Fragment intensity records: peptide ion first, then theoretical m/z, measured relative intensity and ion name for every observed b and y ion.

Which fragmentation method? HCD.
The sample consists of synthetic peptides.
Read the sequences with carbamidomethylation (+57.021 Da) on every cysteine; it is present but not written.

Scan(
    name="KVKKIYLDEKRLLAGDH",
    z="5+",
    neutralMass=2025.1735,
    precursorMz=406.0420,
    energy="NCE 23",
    data={156.077: (23, "y1"), 200.085: (2, "y4++"), 228.171: (1, "b2"), 242.684: (1, "b4++"), 256.627: (2, "y5++"), 271.104: (2, "y2"), 299.226: (1, "b5++"), 303.847: (3, "y8+++"), 328.125: (13, "y3"), 346.861: (100, "y9+++"), 356.266: (2, "b3"), 391.219: (5, "y7++"), 399.162: (31, "y4"), 422.898: (2, "y11+++"), 455.267: (3, "y8++"), 467.957: (4, "b11+++"), 477.253: (10, "y12+++"), 494.813: (35, "b8++"), 505.652: (5, "b12+++"), 512.246: (9, "y5"), 514.947: (5, "y13+++"), 543.347: (2, "b13+++"), 557.646: (1, "y14+++"), 577.302: (3, "y10++"), 625.330: (2, "y6"), 633.844: (2, "y11++"), 701.432: (1, "b11++")}
)

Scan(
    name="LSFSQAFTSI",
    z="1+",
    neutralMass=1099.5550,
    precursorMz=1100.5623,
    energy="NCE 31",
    data={201.123: (70, "b2"), 219.134: (43, "y2"), 348.192: (48, "b3"), 435.224: (54, "b4"), 563.282: (98, "b5"), 634.320: (100, "b6"), 753.378: (41, "y7"), 781.388: (48, "b7"), 882.436: (30, "b8"), 969.468: (26, "b9")}
)

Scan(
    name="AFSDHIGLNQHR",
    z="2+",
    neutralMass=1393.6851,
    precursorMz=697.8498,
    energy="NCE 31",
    data={175.119: (18, "y1"), 219.113: (8, "b2"), 306.145: (2, "b3"), 312.178: (7, "y2"), 419.238: (1, "y7++"), 421.172: (1, "b4"), 440.236: (4, "y3"), 487.768: (27, "y8++"), 545.281: (6, "y9++"), 554.279: (12, "y4"), 558.231: (31, "b5"), 588.797: (20, "y10++"), 662.331: (8, "y11++"), 667.363: (9, "y5"), 671.315: (17, "b6"), 724.385: (100, "y6"), 728.336: (5, "b7"), 837.469: (42, "y7"), 841.420: (3, "b8"), 955.463: (3, "b9"), 974.528: (12, "y8"), 1083.522: (3, "b10"), 1089.555: (5, "y9"), 1176.587: (9, "y10"), 1220.581: (3, "b11")}
)

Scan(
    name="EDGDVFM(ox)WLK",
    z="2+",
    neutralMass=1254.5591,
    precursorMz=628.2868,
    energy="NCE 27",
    data={147.113: (31, "y1"), 245.077: (13, "b2"), 260.197: (13, "y2"), 302.098: (2, "b3"), 370.694: (1, "y5++"), 417.125: (7, "b4"), 420.228: (5, "y6++"), 446.276: (24, "y3"), 516.194: (3, "b5"), 593.312: (36, "y4"), 740.380: (100, "y5"), 839.448: (26, "y6"), 954.475: (6, "y7"), 1011.497: (21, "y8"), 1126.524: (5, "y9")}
)

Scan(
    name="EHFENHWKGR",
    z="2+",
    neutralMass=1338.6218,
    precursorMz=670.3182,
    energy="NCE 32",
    data={175.119: (32, "y1"), 232.140: (38, "y2"), 267.109: (100, "b2"), 360.235: (30, "y3"), 414.177: (35, "b3"), 537.267: (37, "y8++"), 546.315: (35, "y4"), 605.797: (62, "y9++"), 683.374: (23, "y5"), 797.417: (38, "y6"), 926.459: (50, "y7"), 1073.528: (92, "y8")}
)

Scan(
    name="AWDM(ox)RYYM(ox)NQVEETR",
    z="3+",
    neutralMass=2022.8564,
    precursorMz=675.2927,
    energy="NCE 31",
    data={175.119: (17, "y1"), 258.124: (53, "b2"), 276.167: (40, "y2"), 317.164: (4, "y5++"), 405.209: (21, "y3"), 534.252: (89, "y4"), 632.250: (8, "b9++"), 633.320: (100, "y5"), 696.279: (4, "b10++"), 752.846: (4, "y11++"), 761.379: (26, "y6"), 826.364: (19, "y12++"), 839.350: (13, "b6"), 875.422: (43, "y7"), 883.877: (70, "y13++"), 1002.414: (13, "b7"), 1022.457: (6, "y8"), 1149.449: (6, "b8"), 1263.492: (6, "b9")}
)

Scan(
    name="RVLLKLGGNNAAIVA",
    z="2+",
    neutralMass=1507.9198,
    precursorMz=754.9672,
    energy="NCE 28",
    data={189.123: (6, "y2"), 256.177: (3, "b2"), 302.207: (3, "y3"), 369.261: (11, "b3"), 482.345: (22, "b4"), 533.330: (3, "b10++"), 568.849: (13, "b11++"), 604.367: (75, "b12++"), 610.440: (7, "b5"), 660.909: (100, "b13++"), 710.443: (57, "b14++"), 723.524: (9, "b6"), 1065.653: (4, "b10"), 1207.727: (9, "b12"), 1320.811: (3, "b13")}
)

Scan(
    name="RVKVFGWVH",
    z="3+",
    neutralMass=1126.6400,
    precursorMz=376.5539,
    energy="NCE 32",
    data={156.077: (100, "y1"), 192.640: (1, "b3++"), 242.174: (16, "b4++"), 255.145: (32, "y2"), 256.177: (14, "b2"), 315.708: (2, "b5++"), 323.161: (4, "y5++"), 384.272: (67, "b3"), 437.258: (3, "b7++"), 441.224: (4, "y3"), 483.340: (15, "b4"), 486.793: (2, "b8++"), 498.246: (34, "y4"), 630.409: (1, "b5"), 645.314: (17, "y5"), 687.430: (4, "b6"), 873.509: (4, "b7")}
)

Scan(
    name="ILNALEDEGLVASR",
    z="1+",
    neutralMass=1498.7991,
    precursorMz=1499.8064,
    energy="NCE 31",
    data={175.119: (11, "y1"), 262.151: (5, "y2"), 333.188: (4, "y3"), 341.218: (3, "b3"), 412.255: (8, "b4"), 432.257: (7, "y4"), 525.340: (3, "b5"), 545.341: (4, "y5"), 602.362: (44, "y6"), 654.382: (3, "b6"), 731.405: (100, "y7"), 769.409: (3, "b7"), 846.432: (21, "y8"), 955.473: (9, "b9"), 975.474: (3, "y9"), 1068.557: (5, "b10"), 1159.595: (8, "y11"), 1167.626: (5, "b11"), 1273.638: (3, "y12")}
)

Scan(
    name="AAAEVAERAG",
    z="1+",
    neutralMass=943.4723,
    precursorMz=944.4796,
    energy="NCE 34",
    data={143.081: (15, "b2"), 147.076: (2, "y2"), 214.119: (36, "b3"), 303.178: (67, "y3"), 343.161: (100, "b4"), 432.220: (9, "y4"), 442.230: (55, "b5"), 503.257: (13, "y5"), 513.267: (24, "b6"), 602.326: (70, "y6"), 642.309: (10, "b7"), 731.368: (2, "y7"), 798.410: (53, "b8"), 802.405: (5, "y8"), 869.448: (10, "b9"), 873.442: (3, "y9")}
)

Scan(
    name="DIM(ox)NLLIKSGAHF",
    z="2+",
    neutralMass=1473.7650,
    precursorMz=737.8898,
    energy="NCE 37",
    data={166.086: (30, "y1"), 229.118: (51, "b2"), 303.145: (100, "y2"), 374.182: (9, "y3"), 376.154: (52, "b3"), 431.204: (21, "y4"), 436.753: (4, "y8++"), 490.197: (31, "b4"), 518.236: (59, "y5"), 603.281: (36, "b5"), 623.834: (8, "y11++"), 646.331: (66, "y6"), 716.365: (9, "b6"), 759.415: (51, "y7"), 872.499: (54, "y8"), 985.583: (15, "y9"), 1099.626: (13, "y10")}
)

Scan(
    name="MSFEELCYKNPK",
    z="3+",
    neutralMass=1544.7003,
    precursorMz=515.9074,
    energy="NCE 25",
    data={219.080: (11, "b2"), 244.166: (4, "y2"), 358.208: (3, "y3"), 461.744: (3, "y7++"), 486.303: (1, "y4"), 526.266: (6, "y8++"), 590.787: (15, "y9++"), 649.367: (2, "y5"), 664.321: (60, "y10++"), 707.837: (100, "y11++"), 809.397: (4, "y6"), 922.482: (2, "y7"), 1051.524: (2, "y8")}
)

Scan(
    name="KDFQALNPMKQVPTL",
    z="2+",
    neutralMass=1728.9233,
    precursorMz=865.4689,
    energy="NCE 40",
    data={132.102: (6, "y1"), 233.150: (82, "y2"), 244.129: (28, "b2"), 330.202: (100, "y3"), 391.198: (9, "b3"), 409.214: (7, "b7++"), 429.271: (7, "y4"), 457.740: (2, "b8++"), 519.256: (8, "b4"), 590.293: (23, "b5"), 651.337: (3, "b11++"), 703.377: (31, "b6"), 817.420: (50, "b7"), 913.518: (2, "y8"), 914.473: (6, "b8"), 1045.514: (11, "b9"), 1173.609: (8, "b10"), 1301.667: (3, "b11"), 1400.735: (5, "b12")}
)